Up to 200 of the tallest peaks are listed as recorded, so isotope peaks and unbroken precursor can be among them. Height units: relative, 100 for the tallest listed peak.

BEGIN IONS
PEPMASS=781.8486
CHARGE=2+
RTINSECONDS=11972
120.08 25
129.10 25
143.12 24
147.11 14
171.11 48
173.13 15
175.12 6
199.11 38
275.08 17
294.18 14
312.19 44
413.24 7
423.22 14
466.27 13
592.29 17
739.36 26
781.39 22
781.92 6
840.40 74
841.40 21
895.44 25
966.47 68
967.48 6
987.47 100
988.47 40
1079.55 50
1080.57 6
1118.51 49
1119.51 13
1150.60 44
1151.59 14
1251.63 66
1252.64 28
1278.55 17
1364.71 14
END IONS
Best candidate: GLNC(+57.02)MFTFMNTAR
Estimated probability: 0.99
Other contenders: -
PTMs: carbamidomethylation on C4; Calculated monoisotopic mass: 1561.6840 Da; Precursor error: -0.8 ppm; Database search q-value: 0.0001; Source protein: 3-methylmercaptopropionyl-CoA dehydrogenase (PP_0368, Q88QW6); Residues whose order the peaks leave open: G1-L2, M9-A12
Peak identities:
120.08  F immonium
143.12  a(2)
171.11  b(2)
175.12  y(1)
275.08  int NC(+57.02)
592.29  y(5)
739.36  y(6)
840.40  y(7)
841.40  y(7)+i
987.47  y(8)
988.47  y(8)+i
1118.51  y(9)
1278.55  y(10)
Probable co-eluting peptide: TPLTALAC(+57.02)QALFEK, charge 2, m/z 781.91; its peaks: y(1) 147.11, b(2) 199.11, b(3) 312.19, b(4) 413.24, y(7) 895.44, y(8) 966.47, y(9) 1079.55, y(10) 1150.60

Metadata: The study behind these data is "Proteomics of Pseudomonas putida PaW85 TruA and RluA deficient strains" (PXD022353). The sample material stems from Pseudomonas putida KT2440. Sample details: strain: PaW85 (KT2440 isogenic); material: whole cells; genotype: rluA deletion; medium: M9 glucose + casamino acids; time: mid-log phase. Proteins were subjected to digestion with trypsin. The instrument in this experiment was LTQ Orbitrap XL.